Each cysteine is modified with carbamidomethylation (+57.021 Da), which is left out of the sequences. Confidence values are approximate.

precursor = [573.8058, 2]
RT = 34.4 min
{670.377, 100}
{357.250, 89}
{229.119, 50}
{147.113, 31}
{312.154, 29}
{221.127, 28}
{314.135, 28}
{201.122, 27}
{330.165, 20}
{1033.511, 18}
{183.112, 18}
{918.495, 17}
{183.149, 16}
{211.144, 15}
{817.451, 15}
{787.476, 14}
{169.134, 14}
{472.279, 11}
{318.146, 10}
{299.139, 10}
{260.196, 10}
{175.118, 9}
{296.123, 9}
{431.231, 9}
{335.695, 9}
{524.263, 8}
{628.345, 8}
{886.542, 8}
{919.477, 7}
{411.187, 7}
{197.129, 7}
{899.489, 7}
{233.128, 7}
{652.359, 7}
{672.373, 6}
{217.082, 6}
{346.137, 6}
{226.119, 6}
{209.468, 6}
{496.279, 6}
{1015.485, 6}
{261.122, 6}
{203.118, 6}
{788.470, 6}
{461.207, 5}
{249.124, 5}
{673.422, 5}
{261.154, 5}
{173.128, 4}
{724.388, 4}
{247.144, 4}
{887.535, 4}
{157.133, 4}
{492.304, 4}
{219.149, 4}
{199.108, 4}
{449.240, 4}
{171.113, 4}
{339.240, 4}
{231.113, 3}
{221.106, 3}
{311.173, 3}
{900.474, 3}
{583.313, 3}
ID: IDTFPTDPIK
P(correct): 0.99
Competing matches: n/a
Molecular formula: C53H83N11O17; Monoisotopic mass: 1145.5968 Da; Mass error: +0.2 ppm; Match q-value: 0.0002; Source protein: Prostatic acid phosphatase (ACP3, P15309); Residues: 50-59; Taxon: Homo sapiens; Observed mass: 1145.597 Da; Peptide ends: one end was not made by the enzyme
Matched peaks:
y6	670.377
y3	357.250
b2	229.119
y1	147.113
b3-H2O	312.154
int(TF-CO)	221.127
int(PTD)	314.135
a2	201.122
b3	330.165
y9	1033.511
y8	918.495
int(PI-CO)	183.149
int(PI)	211.144
y7	817.451
y4	472.279
y2	260.196
int(PTD-H2O)	296.123
y6++	335.695
int(PTDP)	411.187
y6-H2O	652.359
int(DT)	217.082
int(DTFP)	461.207
int(TF)	249.124
int(PT)	199.108
int(PT-CO)	171.113
y3-H2O	339.240
int(TF-H2O)	231.113
y8-H2O	900.474

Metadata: The sample derives from Homo sapiens. Experimental condition: material: seminal plasma; clinical group: healthy normozoospermic fertile. The digestion used trypsin. Instrument of acquisition: Q Exactive HF.